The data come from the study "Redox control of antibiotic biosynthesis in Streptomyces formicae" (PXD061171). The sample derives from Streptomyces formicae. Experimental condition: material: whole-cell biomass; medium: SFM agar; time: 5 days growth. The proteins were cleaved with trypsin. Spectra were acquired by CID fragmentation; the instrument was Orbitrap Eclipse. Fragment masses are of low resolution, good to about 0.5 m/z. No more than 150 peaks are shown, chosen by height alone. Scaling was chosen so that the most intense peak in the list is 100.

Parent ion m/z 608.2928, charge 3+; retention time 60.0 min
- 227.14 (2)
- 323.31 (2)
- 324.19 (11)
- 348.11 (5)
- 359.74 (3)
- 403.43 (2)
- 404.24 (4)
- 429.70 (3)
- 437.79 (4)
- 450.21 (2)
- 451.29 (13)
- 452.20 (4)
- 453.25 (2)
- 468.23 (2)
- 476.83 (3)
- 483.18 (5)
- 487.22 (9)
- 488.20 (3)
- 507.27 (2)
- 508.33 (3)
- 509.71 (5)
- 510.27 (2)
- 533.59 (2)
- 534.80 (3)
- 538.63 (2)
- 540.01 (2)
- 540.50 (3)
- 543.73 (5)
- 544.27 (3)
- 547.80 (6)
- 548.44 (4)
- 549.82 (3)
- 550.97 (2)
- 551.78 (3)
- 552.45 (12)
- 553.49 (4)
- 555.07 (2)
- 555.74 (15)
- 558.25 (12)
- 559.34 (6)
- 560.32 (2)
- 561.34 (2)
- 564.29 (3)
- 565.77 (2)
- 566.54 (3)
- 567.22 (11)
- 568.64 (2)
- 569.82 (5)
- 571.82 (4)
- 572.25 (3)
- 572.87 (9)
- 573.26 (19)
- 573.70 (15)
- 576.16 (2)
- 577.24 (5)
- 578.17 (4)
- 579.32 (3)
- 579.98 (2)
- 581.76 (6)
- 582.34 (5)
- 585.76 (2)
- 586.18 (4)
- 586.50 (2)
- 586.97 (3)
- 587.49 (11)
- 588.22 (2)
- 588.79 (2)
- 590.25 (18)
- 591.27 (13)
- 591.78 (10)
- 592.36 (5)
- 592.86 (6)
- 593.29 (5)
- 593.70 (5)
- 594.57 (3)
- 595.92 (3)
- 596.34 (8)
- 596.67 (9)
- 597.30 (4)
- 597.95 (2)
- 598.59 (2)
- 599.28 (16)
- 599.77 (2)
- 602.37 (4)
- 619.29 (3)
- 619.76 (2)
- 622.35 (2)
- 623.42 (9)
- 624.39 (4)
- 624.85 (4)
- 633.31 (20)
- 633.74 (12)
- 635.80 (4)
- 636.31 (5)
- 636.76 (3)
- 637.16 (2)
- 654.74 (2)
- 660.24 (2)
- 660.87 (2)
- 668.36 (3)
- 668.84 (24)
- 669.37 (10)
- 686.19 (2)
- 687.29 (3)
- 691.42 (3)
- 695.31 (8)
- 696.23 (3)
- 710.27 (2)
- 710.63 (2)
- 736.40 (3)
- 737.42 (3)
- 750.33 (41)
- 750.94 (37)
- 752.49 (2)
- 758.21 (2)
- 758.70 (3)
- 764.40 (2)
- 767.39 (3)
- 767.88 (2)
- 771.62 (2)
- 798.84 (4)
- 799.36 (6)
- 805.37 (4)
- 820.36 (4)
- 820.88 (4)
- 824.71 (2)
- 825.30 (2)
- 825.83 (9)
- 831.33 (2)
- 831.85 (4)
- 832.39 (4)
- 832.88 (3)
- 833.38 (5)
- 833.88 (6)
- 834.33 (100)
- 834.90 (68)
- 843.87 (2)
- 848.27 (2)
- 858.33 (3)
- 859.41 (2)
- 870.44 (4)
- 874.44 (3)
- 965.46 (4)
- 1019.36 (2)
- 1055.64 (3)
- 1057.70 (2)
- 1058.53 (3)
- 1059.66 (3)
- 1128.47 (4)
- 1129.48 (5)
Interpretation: [TMTpro]-VWTNC[Carbamidomethyl]YHAYPAH (confidence 99%)
PTMs: a TMTpro tag on the N-terminus and carbamidomethylation on C5 | Molecular formula: C78[13C]7H116N20[15N]2O21S | Calculated mass: 1821.8582 Da | Backbone bonds with an ion: 10 of 11 | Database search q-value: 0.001
Matched peaks:
mz,ion
324.19,y(3)
487.22,y(4)
558.25,y(5)
695.31,y(6)
858.33,y(7)
567.22,y(9)^2+
404.24,b(1)
590.25,b(2)
691.42,b(3)
805.37,b(4)
965.46,b(5)
1128.47,b(6)
633.31,b(7)^2+
668.84,b(8)^2+
750.33,b(9)^2+
834.33,b(11)^2+
555.74,b(6)-H2O^2+
825.83,b(11)-NH3^2+ or b(11)-H2O^2+
488.20,y(4) 13C
696.23,y(6) 13C
859.41,y(7) 13C